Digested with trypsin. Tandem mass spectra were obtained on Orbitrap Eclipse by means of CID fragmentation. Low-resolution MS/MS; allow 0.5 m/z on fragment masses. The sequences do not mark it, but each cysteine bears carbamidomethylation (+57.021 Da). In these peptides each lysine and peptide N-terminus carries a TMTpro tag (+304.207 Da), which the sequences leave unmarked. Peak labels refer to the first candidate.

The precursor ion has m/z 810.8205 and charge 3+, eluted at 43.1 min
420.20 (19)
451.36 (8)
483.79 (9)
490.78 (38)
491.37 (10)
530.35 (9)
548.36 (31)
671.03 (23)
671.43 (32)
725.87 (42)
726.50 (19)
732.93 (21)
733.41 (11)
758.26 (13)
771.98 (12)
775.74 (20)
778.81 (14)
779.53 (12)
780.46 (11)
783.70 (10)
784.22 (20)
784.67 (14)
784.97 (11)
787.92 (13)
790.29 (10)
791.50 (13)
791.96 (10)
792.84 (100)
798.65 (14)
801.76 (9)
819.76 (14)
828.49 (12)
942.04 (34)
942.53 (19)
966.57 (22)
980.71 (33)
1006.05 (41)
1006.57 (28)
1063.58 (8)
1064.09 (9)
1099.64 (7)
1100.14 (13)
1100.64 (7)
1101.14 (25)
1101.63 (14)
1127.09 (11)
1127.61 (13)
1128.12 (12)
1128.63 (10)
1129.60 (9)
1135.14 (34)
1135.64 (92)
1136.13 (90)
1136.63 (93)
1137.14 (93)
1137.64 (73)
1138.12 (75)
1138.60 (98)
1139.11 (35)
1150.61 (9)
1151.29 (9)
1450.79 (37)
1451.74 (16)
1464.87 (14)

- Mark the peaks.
  451.36,y1
548.36,y2
980.71,y3
490.78,y3(2+)
1464.87,y9
732.93,y9(2+)
1006.05,y12(2+)
671.43,y12(3+)
420.20,b1
966.57,b4
483.79,b4(2+)
1063.58,b5
1450.79,b10
725.87,b10(2+)
942.04,b11(2+)
530.35,y2-H2O
1451.74,b10 iso1

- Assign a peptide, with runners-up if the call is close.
  DGGKPAGSGDKPK [secure, 99%]

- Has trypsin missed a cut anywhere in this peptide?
  No, none.